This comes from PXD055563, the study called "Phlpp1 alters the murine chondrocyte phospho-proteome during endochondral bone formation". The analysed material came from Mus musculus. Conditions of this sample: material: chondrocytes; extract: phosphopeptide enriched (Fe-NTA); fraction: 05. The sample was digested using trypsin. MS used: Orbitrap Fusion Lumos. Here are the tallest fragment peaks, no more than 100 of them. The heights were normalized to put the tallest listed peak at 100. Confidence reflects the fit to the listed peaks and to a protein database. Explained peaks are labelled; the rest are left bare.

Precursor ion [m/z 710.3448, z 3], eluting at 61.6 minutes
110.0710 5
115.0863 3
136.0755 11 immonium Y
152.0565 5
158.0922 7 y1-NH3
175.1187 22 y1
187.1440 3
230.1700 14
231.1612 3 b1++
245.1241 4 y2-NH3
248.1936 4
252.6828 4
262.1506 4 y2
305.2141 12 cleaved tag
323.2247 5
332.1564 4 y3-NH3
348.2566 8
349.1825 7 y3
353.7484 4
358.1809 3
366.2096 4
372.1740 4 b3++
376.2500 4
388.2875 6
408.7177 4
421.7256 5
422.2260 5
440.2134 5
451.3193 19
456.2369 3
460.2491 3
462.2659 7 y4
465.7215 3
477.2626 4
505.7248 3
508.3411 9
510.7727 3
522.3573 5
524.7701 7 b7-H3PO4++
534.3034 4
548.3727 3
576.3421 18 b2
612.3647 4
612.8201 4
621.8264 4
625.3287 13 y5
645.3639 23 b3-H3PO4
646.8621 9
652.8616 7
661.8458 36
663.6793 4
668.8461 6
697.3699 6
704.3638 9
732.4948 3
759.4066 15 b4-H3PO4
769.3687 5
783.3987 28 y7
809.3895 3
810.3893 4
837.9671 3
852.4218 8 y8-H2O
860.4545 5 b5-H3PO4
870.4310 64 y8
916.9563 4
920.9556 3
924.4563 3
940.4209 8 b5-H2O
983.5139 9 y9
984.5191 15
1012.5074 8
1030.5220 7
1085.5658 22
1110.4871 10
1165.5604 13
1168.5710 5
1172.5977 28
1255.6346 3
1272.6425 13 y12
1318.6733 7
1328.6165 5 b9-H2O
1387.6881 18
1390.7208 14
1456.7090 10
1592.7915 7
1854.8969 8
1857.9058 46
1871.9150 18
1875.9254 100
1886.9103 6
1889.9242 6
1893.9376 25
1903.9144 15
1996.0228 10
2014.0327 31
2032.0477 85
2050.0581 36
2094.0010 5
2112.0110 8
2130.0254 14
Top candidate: [+304.2071]-RDS[+79.9663]NTSTISSAYLSSR
Assignment confidence: firm, 99%
PTMs: a TMTpro tag on the N-terminus and phosphorylation on S3 | Chemical formula: C78[13C]7H143N24[15N]2O35P | Theoretical neutral mass: 2128.0122 Da | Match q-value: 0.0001 | From protein: Transcriptional activator GLI3 (Gli3, Q61602) | Protein's organism: Mus musculus | Measured neutral mass: 2128.013 Da | Stretches of unproven order: T5-T7, S10-A11